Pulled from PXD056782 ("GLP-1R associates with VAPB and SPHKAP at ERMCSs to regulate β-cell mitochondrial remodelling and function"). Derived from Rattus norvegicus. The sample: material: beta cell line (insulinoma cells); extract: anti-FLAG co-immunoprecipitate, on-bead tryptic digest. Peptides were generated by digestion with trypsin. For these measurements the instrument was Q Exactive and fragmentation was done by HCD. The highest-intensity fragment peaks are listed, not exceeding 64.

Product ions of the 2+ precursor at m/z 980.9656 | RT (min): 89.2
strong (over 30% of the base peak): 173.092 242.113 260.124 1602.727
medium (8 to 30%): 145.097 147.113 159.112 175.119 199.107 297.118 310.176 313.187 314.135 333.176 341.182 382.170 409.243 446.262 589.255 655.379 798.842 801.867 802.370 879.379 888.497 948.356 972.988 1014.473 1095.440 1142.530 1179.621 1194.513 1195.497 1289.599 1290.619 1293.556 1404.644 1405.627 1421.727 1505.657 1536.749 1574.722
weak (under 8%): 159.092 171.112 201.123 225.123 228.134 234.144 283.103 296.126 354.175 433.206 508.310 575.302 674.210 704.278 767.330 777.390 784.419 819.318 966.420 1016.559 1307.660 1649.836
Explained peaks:
147.11: y1
310.18: y2
409.24: y3
508.31: y4
655.38: y5
784.42: y6
1014.47: y8
1142.53: y9
1289.60: y10
1602.73: y13
801.87: y13^2
173.09: b2
260.12: b3
242.11: b3-18
341.18: b4-18
145.10: a2
171.11: int PT-28
199.11: int PT
314.14: int PTD
589.26: int PTDFQ
802.37: y13^2 13C
Rank 1: TASVPTDFQDDEFVVYK (confidence 99%)
Modified residues: none | Chemical formula: C89H129N19O31 | Theoretical neutral mass: 1959.9102 Da | Error: +3.3 ppm | Bonds covered: 12 of 16 | Measured neutral mass: 1959.917 Da | Stretches of unproven order: T1-A2, P5-D7